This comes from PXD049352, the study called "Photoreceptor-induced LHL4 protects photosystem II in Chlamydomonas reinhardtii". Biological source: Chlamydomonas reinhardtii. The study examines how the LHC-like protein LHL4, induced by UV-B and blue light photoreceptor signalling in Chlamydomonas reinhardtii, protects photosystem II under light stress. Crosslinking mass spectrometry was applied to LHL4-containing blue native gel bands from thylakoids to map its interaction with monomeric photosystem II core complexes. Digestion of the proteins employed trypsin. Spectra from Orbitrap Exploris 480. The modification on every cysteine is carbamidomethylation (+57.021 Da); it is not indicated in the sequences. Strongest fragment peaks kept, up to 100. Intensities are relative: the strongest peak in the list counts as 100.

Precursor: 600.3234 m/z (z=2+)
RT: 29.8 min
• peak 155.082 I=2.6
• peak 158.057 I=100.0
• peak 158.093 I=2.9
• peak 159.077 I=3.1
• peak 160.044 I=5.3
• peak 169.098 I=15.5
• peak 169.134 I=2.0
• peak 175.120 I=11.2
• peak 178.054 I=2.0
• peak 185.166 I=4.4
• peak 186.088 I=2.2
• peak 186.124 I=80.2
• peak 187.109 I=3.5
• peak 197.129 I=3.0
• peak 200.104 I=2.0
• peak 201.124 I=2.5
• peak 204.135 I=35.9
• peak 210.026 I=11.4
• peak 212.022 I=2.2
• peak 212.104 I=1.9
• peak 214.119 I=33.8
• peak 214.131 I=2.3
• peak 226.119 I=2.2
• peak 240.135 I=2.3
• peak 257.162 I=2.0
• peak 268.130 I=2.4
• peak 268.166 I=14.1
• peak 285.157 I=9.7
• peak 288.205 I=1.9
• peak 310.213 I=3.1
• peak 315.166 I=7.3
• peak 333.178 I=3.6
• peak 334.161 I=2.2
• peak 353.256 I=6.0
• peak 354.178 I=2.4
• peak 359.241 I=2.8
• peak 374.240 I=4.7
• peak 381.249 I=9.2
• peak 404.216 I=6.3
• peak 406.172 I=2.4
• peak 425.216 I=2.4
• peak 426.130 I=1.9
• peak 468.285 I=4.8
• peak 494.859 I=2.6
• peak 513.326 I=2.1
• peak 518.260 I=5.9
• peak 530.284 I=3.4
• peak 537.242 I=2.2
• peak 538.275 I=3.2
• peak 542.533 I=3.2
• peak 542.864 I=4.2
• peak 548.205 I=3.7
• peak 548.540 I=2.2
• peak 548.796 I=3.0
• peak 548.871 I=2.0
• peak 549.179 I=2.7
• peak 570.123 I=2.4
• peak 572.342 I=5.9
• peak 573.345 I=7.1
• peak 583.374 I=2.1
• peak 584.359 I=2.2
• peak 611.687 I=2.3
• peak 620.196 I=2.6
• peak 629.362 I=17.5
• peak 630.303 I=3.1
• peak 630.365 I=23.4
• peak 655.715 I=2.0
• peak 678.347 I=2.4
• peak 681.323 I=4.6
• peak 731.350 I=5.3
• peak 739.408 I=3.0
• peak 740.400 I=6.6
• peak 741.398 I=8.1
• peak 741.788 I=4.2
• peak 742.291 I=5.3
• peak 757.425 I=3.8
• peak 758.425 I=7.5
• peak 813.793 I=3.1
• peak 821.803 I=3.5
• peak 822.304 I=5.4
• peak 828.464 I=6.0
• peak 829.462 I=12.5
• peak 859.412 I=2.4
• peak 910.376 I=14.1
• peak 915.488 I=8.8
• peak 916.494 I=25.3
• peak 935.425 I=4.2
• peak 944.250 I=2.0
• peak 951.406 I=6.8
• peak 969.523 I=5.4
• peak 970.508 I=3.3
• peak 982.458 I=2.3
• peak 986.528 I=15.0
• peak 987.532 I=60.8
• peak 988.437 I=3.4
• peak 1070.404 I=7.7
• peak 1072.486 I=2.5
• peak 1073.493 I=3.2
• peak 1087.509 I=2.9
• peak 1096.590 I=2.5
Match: NVASAQGPTGLGK
Confidence: 99%
Modified residues: none; Molecular formula: C50H86N16O18; Theoretical neutral mass: 1198.6306 Da; Matched intensity: 31%; Backbone bonds with an ion: 8 of 12; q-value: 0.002; Source protein: Photosystem II CP43 reaction center protein (psbC, P10898); Location: 315-327; Cleavage: one end was not made by the enzyme; Stretches of unproven order: N1-V2, P8-T9, G10-L11, G12-K13
Peak identities: 186.124: a(2)+ | 187.109: y(2)-NH3+ | 204.135: y(2)+ | 214.119: b(2)+ | 257.162: a(3)+ | 268.130: b(3)-NH3+ | 285.157: b(3)+ | 354.178: b(4)-H2O+ | 374.240: y(4)+ | 425.216: b(5)-H2O+ | 572.342: y(6)+ | 629.362: y(7)+ | 739.408: y(8)-H2O+ | 740.400: y(8)-NH3+ | 757.425: y(8)+ | 828.464: y(9)+ | 915.488: y(10)+ | 986.528: y(11)+